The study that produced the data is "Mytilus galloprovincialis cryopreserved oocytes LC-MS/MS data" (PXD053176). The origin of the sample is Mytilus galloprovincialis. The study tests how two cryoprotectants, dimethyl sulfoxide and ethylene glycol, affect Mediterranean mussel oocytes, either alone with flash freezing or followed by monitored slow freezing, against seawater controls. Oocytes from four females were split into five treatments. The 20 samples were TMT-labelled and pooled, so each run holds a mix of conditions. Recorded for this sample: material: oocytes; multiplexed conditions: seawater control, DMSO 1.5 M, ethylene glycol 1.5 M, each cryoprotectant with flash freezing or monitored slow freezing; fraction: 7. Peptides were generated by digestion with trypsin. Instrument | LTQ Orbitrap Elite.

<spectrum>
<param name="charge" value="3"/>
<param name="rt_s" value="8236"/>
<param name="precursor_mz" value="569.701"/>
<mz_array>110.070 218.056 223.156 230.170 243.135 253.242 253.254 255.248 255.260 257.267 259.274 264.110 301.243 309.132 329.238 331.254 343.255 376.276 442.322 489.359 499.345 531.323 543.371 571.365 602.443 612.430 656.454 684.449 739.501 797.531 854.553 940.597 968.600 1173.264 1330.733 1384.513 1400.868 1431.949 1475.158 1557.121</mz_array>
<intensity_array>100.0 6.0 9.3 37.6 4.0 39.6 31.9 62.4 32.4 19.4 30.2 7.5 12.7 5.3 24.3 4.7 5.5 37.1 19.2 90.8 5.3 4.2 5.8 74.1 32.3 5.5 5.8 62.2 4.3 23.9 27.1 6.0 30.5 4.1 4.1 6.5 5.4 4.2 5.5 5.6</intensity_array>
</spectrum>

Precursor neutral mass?
In daltons, 1706.081, from (m/z − 1.00728) × 3.

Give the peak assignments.
376.276: y1, 489.359: y2, 602.443: y3, 739.501: y4, 329.238: b1, 442.322: b2, 571.365: b3, 684.449: b4, 797.531: b5, 854.553: b6, 968.600: b7, 301.243: a1, 543.371: a3, 656.454: a4, 940.597: a7, 243.135: internal IE, 309.132: internal GNH, 110.070: Imm-H, 230.170: whole tag

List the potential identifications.
(+229.16)-VIELLGNHIIK(+229.16) (confidence 99%)

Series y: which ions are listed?
y1, y2, y3 and y4.